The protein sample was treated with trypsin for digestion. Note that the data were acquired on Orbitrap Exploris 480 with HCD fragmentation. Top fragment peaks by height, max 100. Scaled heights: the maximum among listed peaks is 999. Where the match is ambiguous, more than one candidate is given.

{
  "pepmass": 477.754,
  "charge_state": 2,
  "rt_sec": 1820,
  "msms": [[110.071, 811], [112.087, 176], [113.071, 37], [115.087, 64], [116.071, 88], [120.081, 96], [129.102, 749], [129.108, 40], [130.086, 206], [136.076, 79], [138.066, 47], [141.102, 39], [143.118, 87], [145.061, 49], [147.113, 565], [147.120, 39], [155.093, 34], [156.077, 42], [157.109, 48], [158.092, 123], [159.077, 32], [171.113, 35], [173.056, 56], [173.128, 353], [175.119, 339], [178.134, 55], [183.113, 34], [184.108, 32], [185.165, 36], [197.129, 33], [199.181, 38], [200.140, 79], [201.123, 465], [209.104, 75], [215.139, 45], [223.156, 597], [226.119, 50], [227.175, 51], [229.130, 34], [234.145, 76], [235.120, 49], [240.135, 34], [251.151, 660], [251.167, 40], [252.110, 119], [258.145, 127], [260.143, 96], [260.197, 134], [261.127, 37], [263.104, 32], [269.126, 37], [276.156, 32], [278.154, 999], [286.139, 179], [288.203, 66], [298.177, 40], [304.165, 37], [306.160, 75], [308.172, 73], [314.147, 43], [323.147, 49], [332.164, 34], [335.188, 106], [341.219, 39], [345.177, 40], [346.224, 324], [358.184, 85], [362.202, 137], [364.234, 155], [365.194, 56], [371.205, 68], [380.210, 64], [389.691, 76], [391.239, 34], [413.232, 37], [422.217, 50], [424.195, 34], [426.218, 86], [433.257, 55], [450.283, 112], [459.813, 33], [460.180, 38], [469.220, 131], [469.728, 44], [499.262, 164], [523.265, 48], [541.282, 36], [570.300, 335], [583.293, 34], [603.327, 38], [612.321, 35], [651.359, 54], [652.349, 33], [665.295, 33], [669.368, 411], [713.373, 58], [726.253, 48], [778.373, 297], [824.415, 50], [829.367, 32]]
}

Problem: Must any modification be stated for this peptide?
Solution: No, none.

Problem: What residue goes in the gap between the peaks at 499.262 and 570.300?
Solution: Peak-to-peak difference 71.038; matches alanine (A), residue mass 71.037.

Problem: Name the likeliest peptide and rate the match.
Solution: DGIVAHNTK, confident, 99%

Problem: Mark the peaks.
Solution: 110.071 = imm. H, 129.102 = y1-H2O, 130.086 = y1-NH3, 145.061 = a2, 147.113 = y1, 173.056 = b2, 258.145 = a3, 286.139 = b3, 308.172 = internal VAH, 323.147 = internal AHN, 335.188 = y6^2, 341.219 = internal GIVA, 345.177 = y3-NH3, 362.202 = y3, 422.217 = internal VAHN, 424.195 = internal AHNT, 499.262 = y4, 570.300 = y5, 651.359 = y6-H2O, 669.368 = y6

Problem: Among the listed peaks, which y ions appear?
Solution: y1, y3, y4, y5 and y6.

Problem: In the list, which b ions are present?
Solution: b2 and b3.

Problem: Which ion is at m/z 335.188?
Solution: m/z 335.188, ion y6^2, the last 6 residues (VAHNTK), charge 2+.